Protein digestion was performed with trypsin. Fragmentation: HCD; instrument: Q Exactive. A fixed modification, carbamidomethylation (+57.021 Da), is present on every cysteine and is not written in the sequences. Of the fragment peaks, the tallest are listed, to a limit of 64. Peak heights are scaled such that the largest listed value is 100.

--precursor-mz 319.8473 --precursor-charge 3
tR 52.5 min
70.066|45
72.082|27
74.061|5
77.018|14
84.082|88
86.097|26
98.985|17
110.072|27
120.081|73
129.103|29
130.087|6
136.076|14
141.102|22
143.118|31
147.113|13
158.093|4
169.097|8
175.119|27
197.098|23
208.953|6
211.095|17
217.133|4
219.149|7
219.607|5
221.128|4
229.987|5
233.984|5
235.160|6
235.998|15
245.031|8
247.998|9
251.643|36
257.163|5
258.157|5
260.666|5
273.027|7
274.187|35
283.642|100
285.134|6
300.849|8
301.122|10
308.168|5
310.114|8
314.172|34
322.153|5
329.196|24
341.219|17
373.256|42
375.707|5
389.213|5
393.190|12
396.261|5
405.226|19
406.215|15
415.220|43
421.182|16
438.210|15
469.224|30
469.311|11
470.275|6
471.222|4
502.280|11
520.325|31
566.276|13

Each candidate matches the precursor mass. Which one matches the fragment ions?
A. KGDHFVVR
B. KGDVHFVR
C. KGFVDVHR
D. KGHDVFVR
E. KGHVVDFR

Answer: A (KGDHFVVR). Matched b and y ions stand at 9 for A, 4 for B, 2 for C, 7 for D and 2 for E.

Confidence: 99%
Peak annotations:
175.12	y1
274.19	y2
373.26	y3
520.33	y4
260.67	y4++
329.20	y5++
415.22	y7++
438.21	b4
219.61	b4++
158.09	y1-NH3
257.16	y2-NH3
406.22	y7-H2O++
169.10	b2-NH3
421.18	b4-NH3
211.10	b4-NH3++
314.17	parent-NH3+++
310.11	internal-GDH
72.08	immonium V
84.08	immonium K-NH3
110.07	immonium H
120.08	immonium F